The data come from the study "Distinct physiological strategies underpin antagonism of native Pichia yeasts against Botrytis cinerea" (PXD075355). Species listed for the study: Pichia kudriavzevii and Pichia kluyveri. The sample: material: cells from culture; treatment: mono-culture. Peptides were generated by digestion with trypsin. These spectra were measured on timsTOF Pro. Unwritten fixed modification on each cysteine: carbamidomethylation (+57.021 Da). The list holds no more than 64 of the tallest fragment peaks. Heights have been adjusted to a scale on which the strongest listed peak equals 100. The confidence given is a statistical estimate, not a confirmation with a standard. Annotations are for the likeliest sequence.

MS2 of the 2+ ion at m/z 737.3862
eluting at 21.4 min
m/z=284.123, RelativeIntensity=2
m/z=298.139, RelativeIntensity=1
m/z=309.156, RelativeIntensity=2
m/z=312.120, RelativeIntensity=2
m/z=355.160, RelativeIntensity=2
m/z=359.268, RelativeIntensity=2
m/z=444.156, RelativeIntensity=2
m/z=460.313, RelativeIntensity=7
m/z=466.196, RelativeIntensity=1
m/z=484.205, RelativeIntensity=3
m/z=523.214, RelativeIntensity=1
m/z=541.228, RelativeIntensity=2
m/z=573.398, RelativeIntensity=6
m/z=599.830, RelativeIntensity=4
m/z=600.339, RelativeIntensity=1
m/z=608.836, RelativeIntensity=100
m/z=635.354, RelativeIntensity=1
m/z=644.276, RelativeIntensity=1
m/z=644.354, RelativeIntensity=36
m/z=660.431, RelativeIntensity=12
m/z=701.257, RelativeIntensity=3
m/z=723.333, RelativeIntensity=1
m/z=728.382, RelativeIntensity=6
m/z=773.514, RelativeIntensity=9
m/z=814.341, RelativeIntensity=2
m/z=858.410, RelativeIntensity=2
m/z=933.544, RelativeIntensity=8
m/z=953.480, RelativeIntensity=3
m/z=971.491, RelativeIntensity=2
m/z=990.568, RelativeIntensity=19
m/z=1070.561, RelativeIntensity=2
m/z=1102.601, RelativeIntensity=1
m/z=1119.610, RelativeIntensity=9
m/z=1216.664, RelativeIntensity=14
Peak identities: {"359.268": "y3+", "460.313": "y4+", "573.398": "y5+", "660.431": "y6+", "773.514": "y7+", "933.544": "y8+", "990.568": "y9+", "1119.610": "y10+", "1216.664": "y11+", "608.836": "y11++", "644.354": "y12++", "355.160": "b4+", "484.205": "b5+", "541.228": "b6+", "701.257": "b7+", "814.341": "b8+", "599.830": "y11-H2O++", "635.354": "y12-H2O++", "466.196": "b5-H2O+", "523.214": "b6-H2O+", "728.382": "parent-H2O++", "284.123": "internal DAP", "298.139": "internal APE", "444.156": "internal PEGC", "644.276": "internal PEGCLS"}
First choice: ADAPEGCLSLTLVK [0.99]
Modifications: only the fixed ones
Chemical formula: C63H108N16O22S
Share of listed intensity explained: 94%
Taxon: Pichia kudriavzevii
Neutral mass: 1472.758 Da
Order not fixed by the main ion series: A1-D2, L12-K14